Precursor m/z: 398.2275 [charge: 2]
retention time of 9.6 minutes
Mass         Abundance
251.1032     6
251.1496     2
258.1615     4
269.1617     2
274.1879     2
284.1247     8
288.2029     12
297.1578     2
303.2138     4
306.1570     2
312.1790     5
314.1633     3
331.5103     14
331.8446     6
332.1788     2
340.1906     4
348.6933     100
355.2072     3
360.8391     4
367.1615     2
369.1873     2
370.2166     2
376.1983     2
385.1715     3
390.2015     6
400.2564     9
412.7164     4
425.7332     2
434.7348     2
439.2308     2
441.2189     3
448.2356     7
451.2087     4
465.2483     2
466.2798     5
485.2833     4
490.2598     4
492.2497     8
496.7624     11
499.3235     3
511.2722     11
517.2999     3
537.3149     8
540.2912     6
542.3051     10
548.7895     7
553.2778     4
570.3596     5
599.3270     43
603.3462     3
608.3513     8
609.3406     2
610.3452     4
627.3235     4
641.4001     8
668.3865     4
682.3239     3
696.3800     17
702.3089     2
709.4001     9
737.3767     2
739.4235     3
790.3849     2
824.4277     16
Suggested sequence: VPGGPNVR
Probability correct: 99%
Modifications: none | Chemical formula: C34H58N12O10 | Backbone bonds with an ion: 5 of 7 | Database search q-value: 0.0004 | Neutral mass: 794.440 Da | Residues whose order the peaks leave open: P5-N6, V7-R8
Matched peaks:
| m/z | ion |
|---|---|
| 274.1879 | y2 |
| 485.2833 | y4 |
| 542.3051 | y5 |
| 599.3270 | y6 |
| 696.3800 | y7 |
| 348.6933 | y7^2+ |
Looks chimeric with: TVPADTAAYKR, 3+, precursor 398.21. Ions: y2 303.2138, y3 466.2798, y4 537.3149, y5 608.3513, y6 709.4001, y7 824.4277

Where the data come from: Species sampled: Myxococcus xanthus. Sample conditions: material: cells; treatment: biotin 100 µM and cephalexin 35 µg/ml; time: 4 h; medium: 1% CTT liquid medium; extract: streptavidin enrichment of biotinylated proteins, on-bead tryptic digest. The peptides result from digestion with trypsin. Instrument: Orbitrap Exploris 480 (fragmentation by HCD).